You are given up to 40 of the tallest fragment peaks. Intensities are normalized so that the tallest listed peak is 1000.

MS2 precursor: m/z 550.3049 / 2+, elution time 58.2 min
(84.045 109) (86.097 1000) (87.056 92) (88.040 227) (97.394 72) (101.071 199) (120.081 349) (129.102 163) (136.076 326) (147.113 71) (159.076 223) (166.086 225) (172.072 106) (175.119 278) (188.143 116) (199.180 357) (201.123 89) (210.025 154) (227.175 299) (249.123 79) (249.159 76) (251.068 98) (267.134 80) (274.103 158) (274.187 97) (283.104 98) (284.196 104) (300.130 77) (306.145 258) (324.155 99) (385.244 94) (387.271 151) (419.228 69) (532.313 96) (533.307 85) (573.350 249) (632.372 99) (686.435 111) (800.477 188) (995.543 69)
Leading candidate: NGQNLWLVR
Match confidence: almost certain, 99%
Mods: none
Bonds covered: 7 of 8
Protein match: Uncharacterized protein (PLOB_00007246, A0ABN8QJF1)
Position in protein: 147-155
Species: Porites lobata
Precursor neutral mass: 1098.595 Da
Order not shown by the fragments: N1-G2
Matched peaks:
Imm-Q-NH3	84.045
Imm-L/I	86.097
a1	87.056
Imm-Q	101.071
b2	172.072
y1	175.119
y2	274.187
b3-NH3	283.104
b3	300.130
y3	387.271
y4	573.350
y5	686.435
y6	800.477

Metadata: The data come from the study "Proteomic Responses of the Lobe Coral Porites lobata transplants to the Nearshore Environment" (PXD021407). The sample comes from Porites lobata. Sample details: material: coral fragment; extract: host S9 post-mitochondrial protein fraction, tryptic digest. Protein cleavage by trypsin. MS instrument: Q Exactive | fragmentation: HCD.